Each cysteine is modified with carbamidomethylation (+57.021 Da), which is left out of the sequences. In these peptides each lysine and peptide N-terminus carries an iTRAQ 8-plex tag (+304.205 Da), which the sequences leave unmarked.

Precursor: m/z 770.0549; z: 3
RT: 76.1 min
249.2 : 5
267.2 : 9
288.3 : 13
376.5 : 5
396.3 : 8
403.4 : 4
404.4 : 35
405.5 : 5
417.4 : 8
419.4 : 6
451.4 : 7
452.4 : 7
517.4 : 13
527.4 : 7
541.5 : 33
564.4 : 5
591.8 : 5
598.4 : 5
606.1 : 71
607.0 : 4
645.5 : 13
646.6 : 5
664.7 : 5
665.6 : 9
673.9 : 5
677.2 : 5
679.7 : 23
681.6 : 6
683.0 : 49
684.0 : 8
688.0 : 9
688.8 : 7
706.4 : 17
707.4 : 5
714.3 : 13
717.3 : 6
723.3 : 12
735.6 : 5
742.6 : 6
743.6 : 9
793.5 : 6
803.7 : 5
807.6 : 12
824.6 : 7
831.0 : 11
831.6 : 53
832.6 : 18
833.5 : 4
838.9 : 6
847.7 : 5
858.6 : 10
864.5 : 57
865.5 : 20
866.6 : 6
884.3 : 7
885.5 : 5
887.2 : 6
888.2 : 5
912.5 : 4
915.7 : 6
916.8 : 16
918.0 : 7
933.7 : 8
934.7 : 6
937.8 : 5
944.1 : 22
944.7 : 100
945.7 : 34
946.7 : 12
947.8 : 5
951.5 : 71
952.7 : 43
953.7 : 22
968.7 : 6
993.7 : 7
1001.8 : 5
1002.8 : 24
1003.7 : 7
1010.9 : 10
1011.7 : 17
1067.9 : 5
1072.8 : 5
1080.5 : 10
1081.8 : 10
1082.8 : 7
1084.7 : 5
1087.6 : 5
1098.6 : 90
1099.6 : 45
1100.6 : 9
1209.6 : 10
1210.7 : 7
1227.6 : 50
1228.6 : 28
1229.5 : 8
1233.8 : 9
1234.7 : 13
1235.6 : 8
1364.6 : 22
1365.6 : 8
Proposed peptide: VLQDAIHEFSGTCEELR
Match confidence: very strong
PTMs: only the fixed ones
Chemical formula: C92[13C]7H158N27[15N]O33S
Calculated monoisotopic mass: 2307.1472 Da
Error: -1.9 ppm
Cleavages seen: 13 of 16
Marked peaks: 288.3 = y2, 417.4 = y3, 706.4 = y5, 807.6 = y6, 864.5 = y7, 951.5 = y8, 1098.6 = y9, 1227.6 = y10, 1364.6 = y11, 683.0 = y11^2, 404.4 = b1, 517.4 = b2, 645.5 = b3, 831.6 = b5, 944.7 = b6, 1081.8 = b7, 541.5 = b7^2, 606.1 = b8^2, 679.7 = b9^2, 723.3 = b10^2, 1010.9 = b15^2, 1080.5 = y9-H2O, 944.1 = y16-H2O^2, 743.6 = b4-NH3, 405.5 = b1 13C, 646.6 = b3 13C, 707.4 = y5 13C, 865.5 = y7 13C, 945.7 = b6 13C, 952.7 = y8 13C, 1082.8 = b7 13C, 1099.6 = y9 13C, 1228.6 = y10 13C, 1365.6 = y11 13C

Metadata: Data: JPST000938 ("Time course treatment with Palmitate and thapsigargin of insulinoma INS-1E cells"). The sample was obtained from Rattus rattus. The sample: material: INS-1E insulinoma cells; strain: INS-1E. The proteins underwent trypsin digestion. MS instrument: LTQ Orbitrap Velos | fragmentation: CID. Fragment m/z values are accurate only to about 0.5.